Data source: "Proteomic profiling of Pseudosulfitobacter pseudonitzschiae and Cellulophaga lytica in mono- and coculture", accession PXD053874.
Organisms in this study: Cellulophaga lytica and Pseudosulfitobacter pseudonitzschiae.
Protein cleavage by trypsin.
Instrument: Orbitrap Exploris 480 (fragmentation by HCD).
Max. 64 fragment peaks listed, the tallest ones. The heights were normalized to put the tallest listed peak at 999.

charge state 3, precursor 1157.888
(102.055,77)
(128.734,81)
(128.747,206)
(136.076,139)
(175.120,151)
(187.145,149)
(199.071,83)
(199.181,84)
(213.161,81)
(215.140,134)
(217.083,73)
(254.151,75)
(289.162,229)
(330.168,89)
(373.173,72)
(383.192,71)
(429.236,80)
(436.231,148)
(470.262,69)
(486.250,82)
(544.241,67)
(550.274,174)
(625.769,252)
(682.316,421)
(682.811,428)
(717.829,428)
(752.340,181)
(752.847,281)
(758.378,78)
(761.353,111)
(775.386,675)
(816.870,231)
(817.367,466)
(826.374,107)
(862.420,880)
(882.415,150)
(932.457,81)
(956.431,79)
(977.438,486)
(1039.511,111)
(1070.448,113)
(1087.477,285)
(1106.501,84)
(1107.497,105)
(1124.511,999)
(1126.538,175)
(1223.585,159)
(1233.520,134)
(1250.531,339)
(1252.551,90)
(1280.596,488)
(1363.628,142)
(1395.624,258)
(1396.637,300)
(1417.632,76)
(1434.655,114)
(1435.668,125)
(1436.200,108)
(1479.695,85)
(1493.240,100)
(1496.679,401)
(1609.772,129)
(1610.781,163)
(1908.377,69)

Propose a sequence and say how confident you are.
LLDEEQNNMYLASELVLTDGVFDSPQNFNR (99%)

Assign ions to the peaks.
102.055: immonium E, 136.076: immonium Y, 175.120: y1, 187.145: internal-LT-CO, 199.071: internal-SE-H2O, 199.181: a2, 213.161: internal-LV, 215.140: internal-LT, 217.083: internal-SE, 289.162: y2, 330.168: internal-SEL, 373.173: internal-TDGV, 429.236: internal-SELV, 436.231: y3, 550.274: y4, 775.386: y6, 862.420: y7, 956.431: b8, 977.438: y8, 1070.448: b9-NH3, 1087.477: b9, 1106.501: y9-H2O, 1107.497: y9-NH3, 1124.511: y9, 1223.585: y10, 1233.520: b10-NH3, 1250.531: b10, 1280.596: y11, 1363.628: b11, 1395.624: y12, 1396.637: y12 iso1, 1417.632: b12-NH3, 1434.655: b12, 1435.668: b12 iso1, 1496.679: y13, 1609.772: y14, 1610.781: y14 iso1

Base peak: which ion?
The peak at m/z 1124.511 comes from y9, that is, the last 9 residues (FDSPQNFNR), charge 1+.

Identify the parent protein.
TonB-dependent receptor (Celly_3126, F0RDY8, Cellulophaga lytica), residues 251 to 280.